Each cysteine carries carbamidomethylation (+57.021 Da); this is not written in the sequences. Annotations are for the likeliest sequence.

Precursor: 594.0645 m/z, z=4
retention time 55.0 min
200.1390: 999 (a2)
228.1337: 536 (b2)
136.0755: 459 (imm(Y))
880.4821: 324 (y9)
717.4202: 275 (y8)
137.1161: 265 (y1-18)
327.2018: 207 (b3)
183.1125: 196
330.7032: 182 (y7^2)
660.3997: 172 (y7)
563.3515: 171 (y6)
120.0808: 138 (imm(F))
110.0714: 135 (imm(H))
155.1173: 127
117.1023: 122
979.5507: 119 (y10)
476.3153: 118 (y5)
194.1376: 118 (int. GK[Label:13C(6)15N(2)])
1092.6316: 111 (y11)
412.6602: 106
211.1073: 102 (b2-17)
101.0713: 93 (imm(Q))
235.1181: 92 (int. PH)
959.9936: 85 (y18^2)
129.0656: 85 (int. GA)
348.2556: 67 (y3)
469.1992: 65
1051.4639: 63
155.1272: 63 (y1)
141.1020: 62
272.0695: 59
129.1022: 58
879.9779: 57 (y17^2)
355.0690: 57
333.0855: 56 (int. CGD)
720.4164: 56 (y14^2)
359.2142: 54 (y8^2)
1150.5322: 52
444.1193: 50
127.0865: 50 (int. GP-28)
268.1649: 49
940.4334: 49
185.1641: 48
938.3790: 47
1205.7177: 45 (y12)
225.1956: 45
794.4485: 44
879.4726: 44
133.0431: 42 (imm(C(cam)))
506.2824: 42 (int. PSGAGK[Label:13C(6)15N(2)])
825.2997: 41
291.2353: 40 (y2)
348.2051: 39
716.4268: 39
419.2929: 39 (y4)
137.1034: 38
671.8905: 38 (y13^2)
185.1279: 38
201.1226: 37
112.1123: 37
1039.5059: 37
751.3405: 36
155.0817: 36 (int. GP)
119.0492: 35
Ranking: {"NLVQCGDFPHLLVYGPSGAGK[Label:13C(6)15N(2)]K[Label:13C(6)15N(2)]": "99%"}
Modified residues: a heavy SILAC label on K21 and a heavy SILAC label on K22; Formula: C94[13C]12H165N25[15N]4O30S; Precursor mass error: +0.3 ppm; Intensity explained: 76%; Backbone bonds with an ion: 18 of 21; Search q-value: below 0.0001; Protein match: Replication factor C subunit 3 (RFC3, P40938); Species: Homo sapiens

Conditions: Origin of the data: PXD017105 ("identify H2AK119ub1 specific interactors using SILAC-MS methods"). Sample species: Homo sapiens. Recorded for this sample: strain: HEK293T; material: nuclear extract pull-down; extract: mononucleosome pull-down, in-gel digest; bait: H2AK119ub1 mononucleosome and unmodified H2A mononucleosome mixed. Digested with trypsin. Instrument: Q Exactive; fragmentation: HCD.